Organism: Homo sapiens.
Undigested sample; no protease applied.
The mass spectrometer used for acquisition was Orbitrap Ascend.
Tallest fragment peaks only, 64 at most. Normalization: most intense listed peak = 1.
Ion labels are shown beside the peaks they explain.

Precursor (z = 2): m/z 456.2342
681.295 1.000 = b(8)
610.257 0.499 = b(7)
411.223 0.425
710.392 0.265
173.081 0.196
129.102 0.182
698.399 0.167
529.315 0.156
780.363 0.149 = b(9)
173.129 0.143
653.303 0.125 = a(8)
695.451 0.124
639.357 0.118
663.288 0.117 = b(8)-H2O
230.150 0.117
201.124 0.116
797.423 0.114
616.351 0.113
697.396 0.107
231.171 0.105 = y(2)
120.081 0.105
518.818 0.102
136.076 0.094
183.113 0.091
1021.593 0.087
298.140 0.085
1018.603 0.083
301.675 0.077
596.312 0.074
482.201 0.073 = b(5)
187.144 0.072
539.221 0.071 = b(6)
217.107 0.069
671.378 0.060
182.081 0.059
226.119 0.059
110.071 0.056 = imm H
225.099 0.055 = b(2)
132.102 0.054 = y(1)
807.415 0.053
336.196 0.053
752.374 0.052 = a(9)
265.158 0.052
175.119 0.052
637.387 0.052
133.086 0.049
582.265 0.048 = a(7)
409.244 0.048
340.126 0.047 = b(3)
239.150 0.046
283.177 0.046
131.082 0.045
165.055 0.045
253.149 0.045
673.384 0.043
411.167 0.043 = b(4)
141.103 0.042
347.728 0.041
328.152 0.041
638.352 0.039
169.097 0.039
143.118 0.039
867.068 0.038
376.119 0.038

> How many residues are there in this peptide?
Number of residues: 10.

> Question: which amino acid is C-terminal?
L/I = leucine or isoleucine.

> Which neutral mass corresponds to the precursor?
(m/z − 1.00728) × 2 = 910.454 Da.

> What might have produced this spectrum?
SHDAAGAAVL
Confidence: very high, 99%

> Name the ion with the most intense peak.
m/z 681.295 corresponds to b(8), i.e. the first 8 residues (SHDAAGAA), charge 1+.

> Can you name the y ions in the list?
y1 and y2.